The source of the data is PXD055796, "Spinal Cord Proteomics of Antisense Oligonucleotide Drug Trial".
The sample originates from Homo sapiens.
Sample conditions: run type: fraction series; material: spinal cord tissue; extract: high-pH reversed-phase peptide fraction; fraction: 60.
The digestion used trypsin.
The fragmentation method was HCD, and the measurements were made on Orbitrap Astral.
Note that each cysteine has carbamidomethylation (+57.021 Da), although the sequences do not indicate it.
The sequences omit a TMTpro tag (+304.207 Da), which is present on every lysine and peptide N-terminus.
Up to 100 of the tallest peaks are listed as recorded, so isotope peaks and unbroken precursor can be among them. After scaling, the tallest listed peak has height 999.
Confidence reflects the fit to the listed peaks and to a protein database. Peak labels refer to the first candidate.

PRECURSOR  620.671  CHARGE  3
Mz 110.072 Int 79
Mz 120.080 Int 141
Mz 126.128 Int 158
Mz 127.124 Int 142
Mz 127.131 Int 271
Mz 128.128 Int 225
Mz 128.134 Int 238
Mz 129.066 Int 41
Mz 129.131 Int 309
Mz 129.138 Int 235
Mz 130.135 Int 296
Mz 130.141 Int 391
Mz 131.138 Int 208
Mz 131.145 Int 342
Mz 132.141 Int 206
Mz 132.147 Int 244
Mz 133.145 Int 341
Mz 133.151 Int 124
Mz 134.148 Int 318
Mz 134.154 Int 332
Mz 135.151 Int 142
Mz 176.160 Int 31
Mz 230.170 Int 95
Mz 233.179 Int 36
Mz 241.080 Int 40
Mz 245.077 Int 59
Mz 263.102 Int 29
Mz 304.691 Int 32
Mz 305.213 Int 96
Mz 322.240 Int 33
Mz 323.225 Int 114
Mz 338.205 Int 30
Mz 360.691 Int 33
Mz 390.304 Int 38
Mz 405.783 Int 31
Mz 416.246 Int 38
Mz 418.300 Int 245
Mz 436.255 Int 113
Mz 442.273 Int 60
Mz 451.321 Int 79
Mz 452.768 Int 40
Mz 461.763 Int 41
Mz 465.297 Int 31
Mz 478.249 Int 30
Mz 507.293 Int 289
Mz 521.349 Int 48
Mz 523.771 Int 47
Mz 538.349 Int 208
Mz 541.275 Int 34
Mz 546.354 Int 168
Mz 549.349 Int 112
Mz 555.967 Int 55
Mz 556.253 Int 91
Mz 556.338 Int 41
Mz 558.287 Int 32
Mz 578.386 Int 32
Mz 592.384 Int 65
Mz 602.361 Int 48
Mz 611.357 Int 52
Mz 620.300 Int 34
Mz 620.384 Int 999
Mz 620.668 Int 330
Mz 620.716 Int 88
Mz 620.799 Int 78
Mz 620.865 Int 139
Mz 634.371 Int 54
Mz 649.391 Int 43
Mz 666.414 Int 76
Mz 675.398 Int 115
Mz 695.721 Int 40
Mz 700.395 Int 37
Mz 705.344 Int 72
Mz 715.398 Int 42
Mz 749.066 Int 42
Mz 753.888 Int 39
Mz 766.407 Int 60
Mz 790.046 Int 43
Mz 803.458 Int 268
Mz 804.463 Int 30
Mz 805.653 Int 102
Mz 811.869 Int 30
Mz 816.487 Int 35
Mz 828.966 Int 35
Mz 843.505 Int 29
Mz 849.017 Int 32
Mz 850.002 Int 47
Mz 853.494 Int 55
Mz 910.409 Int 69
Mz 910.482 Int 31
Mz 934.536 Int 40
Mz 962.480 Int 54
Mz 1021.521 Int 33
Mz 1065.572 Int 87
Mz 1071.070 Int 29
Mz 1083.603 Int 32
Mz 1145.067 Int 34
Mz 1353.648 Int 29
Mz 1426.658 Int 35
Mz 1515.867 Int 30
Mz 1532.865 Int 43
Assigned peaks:
* 120.080 = imm. F
* 126.128 = reporter
* 127.124 = reporter
* 127.131 = reporter
* 128.128 = reporter
* 128.134 = reporter
* 129.131 = reporter
* 129.138 = reporter
* 130.135 = reporter
* 130.141 = reporter
* 131.138 = reporter
* 131.145 = reporter
* 132.141 = reporter
* 132.147 = reporter
* 133.145 = reporter
* 133.151 = reporter
* 134.148 = reporter
* 134.154 = reporter
* 135.151 = reporter
* 305.213 = whole tag
* 390.304 = a1
* 418.300 = b1
* 451.321 = y1
* 538.349 = y2
* 546.354 = b2
* 620.668 = p^3+
* 649.391 = y3-NH3
* 666.414 = y3
* 675.398 = b3
* 803.458 = b4
* 804.463 = b4 isotope
* 910.482 = y5
* 1065.572 = b6
Match: LQEQFDEQSK
How sure: almost certain
Runners-up: nothing close
Monoisotopic mass: 1858.9922 Da | Intensity explained: 59% | Backbone bonds with an ion: 9 of 9 | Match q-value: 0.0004 | Measured neutral mass: 1858.991 Da | Order not fixed by the main ion series: none